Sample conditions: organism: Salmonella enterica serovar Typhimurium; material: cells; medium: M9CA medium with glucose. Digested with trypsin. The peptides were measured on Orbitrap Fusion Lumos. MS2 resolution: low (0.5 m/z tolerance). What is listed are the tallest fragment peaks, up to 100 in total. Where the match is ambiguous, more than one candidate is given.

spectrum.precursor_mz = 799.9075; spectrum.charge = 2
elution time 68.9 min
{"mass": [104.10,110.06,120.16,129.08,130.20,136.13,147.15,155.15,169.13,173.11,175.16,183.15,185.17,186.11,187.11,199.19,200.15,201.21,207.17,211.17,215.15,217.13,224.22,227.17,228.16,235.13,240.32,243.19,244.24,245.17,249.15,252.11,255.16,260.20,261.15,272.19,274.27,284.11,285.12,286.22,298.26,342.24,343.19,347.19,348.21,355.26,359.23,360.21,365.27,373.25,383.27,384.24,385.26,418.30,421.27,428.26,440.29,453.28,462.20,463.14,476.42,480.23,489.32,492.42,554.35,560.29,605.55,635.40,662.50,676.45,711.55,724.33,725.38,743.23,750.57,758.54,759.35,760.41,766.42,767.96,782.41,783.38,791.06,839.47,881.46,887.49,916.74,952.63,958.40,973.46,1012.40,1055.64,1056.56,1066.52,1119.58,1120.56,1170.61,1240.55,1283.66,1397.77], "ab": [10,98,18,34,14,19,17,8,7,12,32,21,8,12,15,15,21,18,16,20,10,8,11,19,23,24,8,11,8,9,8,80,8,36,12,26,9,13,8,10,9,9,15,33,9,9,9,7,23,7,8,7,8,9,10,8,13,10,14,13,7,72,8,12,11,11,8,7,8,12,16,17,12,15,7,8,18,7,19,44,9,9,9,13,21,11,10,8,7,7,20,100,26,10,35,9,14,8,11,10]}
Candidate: HNLDPAQM[+15.9949]ALAFVR, probability 99%
PTMs: oxidation on M8; Monoisotopic mass: 1597.8035 Da; Neutral mass: 1597.800 Da; Stretches of unproven order: H1-N2, P5-A6, Q7-M8, A9-L10
Marked peaks: 175.16: y1+ | 274.27: y2+ | 421.27: y3+ | 492.42: y4+ | 676.45: y6+ | 476.42: y8++ | 1119.58: y10+ | 252.11: b2+ | 365.27: b3+ | 480.23: b4+ | 235.13: b2-NH3+ | 347.19: b3-H2O+ | 462.20: b4-H2O+ | 560.29: b5-NH3+ | 759.35: b7-NH3+ | 224.22: a2+ | 791.06: precursor-H2O++ | 120.16: Imm-F | 760.41: b7-NH3+ M+1 | 1120.56: y10+ M+1